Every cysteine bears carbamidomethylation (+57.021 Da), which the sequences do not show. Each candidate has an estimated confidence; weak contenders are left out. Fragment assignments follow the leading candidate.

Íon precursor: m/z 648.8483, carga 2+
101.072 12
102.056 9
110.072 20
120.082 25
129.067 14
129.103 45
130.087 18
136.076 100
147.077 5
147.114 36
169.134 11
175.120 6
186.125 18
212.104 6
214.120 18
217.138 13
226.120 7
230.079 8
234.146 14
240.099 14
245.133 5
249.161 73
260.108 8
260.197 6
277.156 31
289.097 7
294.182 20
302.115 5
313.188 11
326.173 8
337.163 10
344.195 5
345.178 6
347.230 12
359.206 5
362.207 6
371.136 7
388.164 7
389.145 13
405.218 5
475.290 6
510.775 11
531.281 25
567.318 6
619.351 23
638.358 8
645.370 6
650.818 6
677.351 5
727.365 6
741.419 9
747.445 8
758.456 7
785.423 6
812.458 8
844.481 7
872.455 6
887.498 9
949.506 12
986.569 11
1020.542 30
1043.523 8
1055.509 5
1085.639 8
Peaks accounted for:
y1	147.114
y2	294.182
y5	619.351
y6	747.445
y8	949.506
y9	1020.542
y9^2+	510.775
y10^2+	567.318
b2	277.156
y1-H2O	129.103
y1-NH3	130.087
y3-H2O	405.218
a2	249.161
PVE internal	326.173
immonium E	102.056
immonium F	120.082
immonium Y	136.076
Proposed peptides:
1. YLASDKPVEFK [confident]
Modified residues: none; Monoisotopic mass: 1295.6762 Da; Precursor mass error: +4.5 ppm; Share of listed intensity explained: 52%; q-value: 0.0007; Taxon: Candida albicans; Precursor neutral mass: 1295.682 Da; Termini: one end was not made by the enzyme

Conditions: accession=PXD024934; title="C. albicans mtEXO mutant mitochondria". Source species: Candida albicans. The sample: material: isolated mitochondria; extract: FASP trypsin digest. Enzymatic digestion was performed using trypsin. Setup: LTQ Orbitrap Elite, HCD.